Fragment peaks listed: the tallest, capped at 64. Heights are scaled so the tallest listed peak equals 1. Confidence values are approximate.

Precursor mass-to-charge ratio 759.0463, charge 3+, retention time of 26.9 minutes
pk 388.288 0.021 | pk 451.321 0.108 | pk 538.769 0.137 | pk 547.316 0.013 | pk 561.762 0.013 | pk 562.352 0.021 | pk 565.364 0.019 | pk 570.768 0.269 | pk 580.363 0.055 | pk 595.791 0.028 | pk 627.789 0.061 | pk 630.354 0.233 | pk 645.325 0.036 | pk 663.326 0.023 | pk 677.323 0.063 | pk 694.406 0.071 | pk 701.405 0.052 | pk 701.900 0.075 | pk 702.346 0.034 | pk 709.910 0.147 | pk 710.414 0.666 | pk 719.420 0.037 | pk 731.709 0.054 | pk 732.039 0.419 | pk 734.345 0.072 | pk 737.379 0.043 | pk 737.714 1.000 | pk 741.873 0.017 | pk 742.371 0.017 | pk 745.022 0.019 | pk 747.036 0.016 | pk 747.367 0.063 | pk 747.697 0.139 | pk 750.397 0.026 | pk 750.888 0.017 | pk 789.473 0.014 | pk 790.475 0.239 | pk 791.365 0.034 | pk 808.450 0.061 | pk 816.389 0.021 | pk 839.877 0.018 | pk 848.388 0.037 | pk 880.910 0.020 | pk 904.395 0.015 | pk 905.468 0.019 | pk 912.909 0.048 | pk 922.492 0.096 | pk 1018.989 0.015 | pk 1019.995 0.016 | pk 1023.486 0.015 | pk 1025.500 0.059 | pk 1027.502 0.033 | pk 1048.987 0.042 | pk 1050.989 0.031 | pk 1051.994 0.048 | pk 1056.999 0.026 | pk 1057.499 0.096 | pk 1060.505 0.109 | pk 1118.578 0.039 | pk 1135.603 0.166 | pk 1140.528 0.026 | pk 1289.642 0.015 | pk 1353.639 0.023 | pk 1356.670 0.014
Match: (+304.21)-REM(+15.99)SSNDNVNNNEK(+304.21) [0.99]
Modified residues: a TMTpro tag on the N-terminus, oxidation on M3 and a TMTpro tag on K14
Chemical formula: C78[13C]14H153N25[15N]4O35S
Monoisotopic mass: 2274.1156 Da
Intensity explained: 44%
Cleavages seen: 8 of 13
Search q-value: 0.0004
From protein: Major facilitator superfamily-related transporter, putative (PF3D7_1129900, Q8II64)
Protein's organism: Plasmodium falciparum
Order not fixed by the main ion series: R1-N6
What each peak is: 451.321 y1, 561.762 b7-H2O++, 562.352 y2-H2O, 570.768 b7++, 580.363 y2, 627.789 b8++, 677.323 b9++, 694.406 y3, 734.345 b10++, 737.714 precursor-CH4SO+++, 791.365 b11++, 808.450 y4, 839.877 b12-NH3++, 848.388 b12++, 904.395 b13-NH3++, 905.468 y5-NH3, 912.909 b13++, 922.492 y5, 1025.500 b6, 1118.578 y7-NH3, 1135.603 y7, 1140.528 b7, 1289.642 b9-CH4SO, 1353.639 b9

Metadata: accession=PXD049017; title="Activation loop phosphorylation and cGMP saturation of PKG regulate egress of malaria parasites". Species: Plasmodium falciparum 3D7. Sample details: strain: 3D7; material: schizonts; treatment: compound 2 for 2 h then washout for 15 min; extract: phosphopeptides (SMOAC TiO2 and Fe-NTA), high pH reversed-phase fraction; tmt mix: PKG-GFP control, pkg T695A and pkg T695E lines (rapamycin treated), 3 biological x 2 technical replicates; fraction: 4. Proteins were digested with trypsin. The peptide ions were fragmented by CID; the mass spectrometer was Orbitrap Eclipse.